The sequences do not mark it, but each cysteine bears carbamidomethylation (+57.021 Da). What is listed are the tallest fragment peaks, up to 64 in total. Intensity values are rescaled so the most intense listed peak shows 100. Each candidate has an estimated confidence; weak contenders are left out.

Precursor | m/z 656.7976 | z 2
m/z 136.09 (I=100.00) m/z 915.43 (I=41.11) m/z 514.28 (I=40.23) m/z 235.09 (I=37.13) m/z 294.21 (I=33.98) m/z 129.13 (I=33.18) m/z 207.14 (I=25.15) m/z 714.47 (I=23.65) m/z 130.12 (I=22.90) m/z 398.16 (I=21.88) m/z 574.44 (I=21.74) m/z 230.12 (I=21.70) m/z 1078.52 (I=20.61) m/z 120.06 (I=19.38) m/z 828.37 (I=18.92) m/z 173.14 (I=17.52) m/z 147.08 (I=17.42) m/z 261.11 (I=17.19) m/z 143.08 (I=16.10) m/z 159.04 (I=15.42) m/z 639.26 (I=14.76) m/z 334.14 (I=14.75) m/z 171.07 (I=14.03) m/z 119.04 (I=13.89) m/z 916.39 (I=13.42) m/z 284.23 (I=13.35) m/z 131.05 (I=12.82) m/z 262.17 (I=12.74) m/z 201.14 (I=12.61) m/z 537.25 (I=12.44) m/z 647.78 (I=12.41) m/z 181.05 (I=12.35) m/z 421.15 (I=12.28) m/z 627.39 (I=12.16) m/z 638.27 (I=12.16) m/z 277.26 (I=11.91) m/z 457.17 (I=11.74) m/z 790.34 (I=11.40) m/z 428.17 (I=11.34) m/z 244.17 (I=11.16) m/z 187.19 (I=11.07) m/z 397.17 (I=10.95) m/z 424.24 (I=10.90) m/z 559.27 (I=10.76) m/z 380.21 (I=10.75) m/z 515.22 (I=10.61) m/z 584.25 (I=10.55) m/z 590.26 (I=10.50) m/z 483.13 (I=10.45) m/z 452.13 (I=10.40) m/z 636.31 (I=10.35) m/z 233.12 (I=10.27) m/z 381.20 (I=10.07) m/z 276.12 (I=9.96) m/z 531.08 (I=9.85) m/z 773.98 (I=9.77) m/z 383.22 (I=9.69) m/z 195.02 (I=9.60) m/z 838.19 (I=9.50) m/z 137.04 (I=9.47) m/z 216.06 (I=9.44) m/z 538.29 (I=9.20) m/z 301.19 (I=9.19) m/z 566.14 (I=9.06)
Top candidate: M[+15.9949]SYSNSIGYFK
Chance of being right: 99%
Mods: oxidation on M1
Elemental formula: C59H85N13O19S
Theoretical neutral mass: 1311.5805 Da
Mass error: +0.1 ppm
Bonds covered: 8 of 10
Order taken from the database: M1-S2, G8-Y9
Fragment matches: y1-H2O 129.13, immonium Y 136.09, y1 147.08, a2 207.14, b2 235.09, y2 294.21, b3-H2O 380.21, b3 398.16, y3 or a4 457.17, y4 514.28, y4 13C 515.22, y5 627.39, precursor-H2O^2+ 647.78, y6 714.47, y7 828.37, y8 915.43, y8 13C 916.39, y9 1078.52

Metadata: The sample analysed here came from Plasmodium berghei anka. Recorded for this sample: strain: ANKA. Expect fragment mass errors of up to 0.5 m/z.